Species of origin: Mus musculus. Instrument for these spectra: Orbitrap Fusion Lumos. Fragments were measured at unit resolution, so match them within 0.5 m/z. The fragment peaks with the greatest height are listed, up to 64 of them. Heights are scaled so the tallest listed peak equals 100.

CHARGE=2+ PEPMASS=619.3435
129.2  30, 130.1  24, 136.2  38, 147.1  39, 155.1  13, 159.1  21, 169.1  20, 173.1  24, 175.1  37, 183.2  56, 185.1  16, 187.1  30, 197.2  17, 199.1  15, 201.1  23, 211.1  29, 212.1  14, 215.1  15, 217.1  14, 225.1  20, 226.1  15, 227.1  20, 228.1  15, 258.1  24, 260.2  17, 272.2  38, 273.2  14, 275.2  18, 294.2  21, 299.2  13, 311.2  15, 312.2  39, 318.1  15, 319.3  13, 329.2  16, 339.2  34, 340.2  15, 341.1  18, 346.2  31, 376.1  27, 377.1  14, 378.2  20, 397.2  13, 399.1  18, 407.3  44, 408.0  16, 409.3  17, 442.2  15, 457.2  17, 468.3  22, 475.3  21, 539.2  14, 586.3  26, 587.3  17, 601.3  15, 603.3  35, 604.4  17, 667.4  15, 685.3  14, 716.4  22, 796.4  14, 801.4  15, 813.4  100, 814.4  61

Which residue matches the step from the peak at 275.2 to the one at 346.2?
Subtraction gives 71.0, which matches the residue mass of alanine (A) (71.0).

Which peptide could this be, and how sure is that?
  (-17.03)-QLSLPLQEAQK (confidence 0.99)

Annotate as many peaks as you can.
y1 147.1, y2 275.2, y3 346.2, y4 475.3, y5 603.3, y6 716.4, y7 813.4, b2 225.1, b3 312.2, y2-NH3 258.1, y3-NH3 329.2, y4-H2O 457.2, y5-NH3 586.3, y7-NH3 796.4, b3-H2O 294.2, a2 197.2, a4 397.2, y7 2+ or b4-H2O 407.3, y5 iso1 604.4, y7 iso1 814.4

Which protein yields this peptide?
AP-2 complex subunit alpha-1 (Ap2a1, P17426), residues 881 to 891.

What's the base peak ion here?
The ion observed at m/z 813.4 is y7. It represents the last 7 residues (PLQEAQK), charge 1+.